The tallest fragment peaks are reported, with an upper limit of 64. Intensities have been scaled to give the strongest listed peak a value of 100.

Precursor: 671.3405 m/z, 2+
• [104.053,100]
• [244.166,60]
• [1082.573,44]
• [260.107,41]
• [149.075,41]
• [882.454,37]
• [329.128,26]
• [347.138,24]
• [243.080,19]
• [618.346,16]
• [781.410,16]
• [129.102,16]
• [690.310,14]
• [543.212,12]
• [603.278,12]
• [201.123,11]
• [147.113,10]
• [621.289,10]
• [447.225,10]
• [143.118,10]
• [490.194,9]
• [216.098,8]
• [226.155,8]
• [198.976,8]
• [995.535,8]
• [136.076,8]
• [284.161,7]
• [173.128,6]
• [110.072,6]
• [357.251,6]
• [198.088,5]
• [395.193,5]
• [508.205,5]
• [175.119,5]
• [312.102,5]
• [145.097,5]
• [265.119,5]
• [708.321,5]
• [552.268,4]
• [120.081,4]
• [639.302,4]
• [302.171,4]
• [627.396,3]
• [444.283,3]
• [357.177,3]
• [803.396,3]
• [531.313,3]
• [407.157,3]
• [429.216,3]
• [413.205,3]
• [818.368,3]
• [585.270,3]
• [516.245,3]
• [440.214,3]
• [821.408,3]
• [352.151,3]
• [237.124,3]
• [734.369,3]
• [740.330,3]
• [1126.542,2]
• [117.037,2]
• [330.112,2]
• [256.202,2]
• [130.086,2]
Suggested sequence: MQSITYSSSIPK - 0.99
Mods: none
Theoretical neutral mass: 1340.6646 Da
Error: +1.4 ppm
Matched intensity: 70%
Bond coverage: 10 of 11
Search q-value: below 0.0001
From protein: Putative synapsin (A0A3Q0KL50)
Position in protein: 473-484
Protein's organism: Schistosoma mansoni
Observed mass: 1340.666 Da
Fragment annotation:
• [104.053,100] [imm. M]
• [244.166,60] [y2]
• [1082.573,44] [y10]
• [260.107,41] [b2]
• [149.075,41] [n/a]
• [882.454,37] [y8]
• [329.128,26] [b3-H2O]
• [347.138,24] [b3]
• [243.080,19] [b2-NH3]
• [618.346,16] [y6]
• [781.410,16] [y7]
• [129.102,16] [y1-H2O]
• [690.310,14] [n/a]
• [543.212,12] [n/a]
• [603.278,12] [n/a]
• [201.123,11] [int SI]
• [147.113,10] [y1]
• [621.289,10] [n/a]
• [447.225,10] [n/a]
• [143.118,10] [n/a]
• [490.194,9] [n/a]
• [216.098,8] [int QS]
• [226.155,8] [y2-H2O]
• [198.976,8] [n/a]
• [995.535,8] [y9]
• [136.076,8] [imm. Y]
• [284.161,7] [int SIT-H2O]
• [173.128,6] [int SI-CO]
• [110.072,6] [n/a]
• [357.251,6] [y3]
• [198.088,5] [int QS-H2O]
• [395.193,5] [n/a]
• [508.205,5] [n/a]
• [175.119,5] [n/a]
• [312.102,5] [n/a]
• [145.097,5] [n/a]
• [265.119,5] [int TY]
• [708.321,5] [n/a]
• [552.268,4] [n/a]
• [120.081,4] [n/a]
• [639.302,4] [n/a]
• [302.171,4] [int SIT]
• [627.396,3] [n/a]
• [444.283,3] [y4]
• [357.177,3] [n/a]
• [803.396,3] [n/a]
• [531.313,3] [y5]
• [407.157,3] [n/a]
• [429.216,3] [n/a]
• [413.205,3] [n/a]
• [818.368,3] [n/a]
• [585.270,3] [n/a]
• [516.245,3] [n/a]
• [440.214,3] [n/a]
• [821.408,3] [n/a]
• [352.151,3] [int TYS]
• [237.124,3] [int TY-CO]
• [734.369,3] [n/a]
• [740.330,3] [n/a]
• [1126.542,2] [n/a]
• [117.037,2] [n/a]
• [330.112,2] [b3-NH3]
• [256.202,2] [n/a]
• [130.086,2] [y1-NH3]

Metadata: Sample species: Schistosoma mansoni. Sample conditions: material: esophageal fragment; time: adult, 45 days after mouse infection. Proteins were proteolysed with trypsin.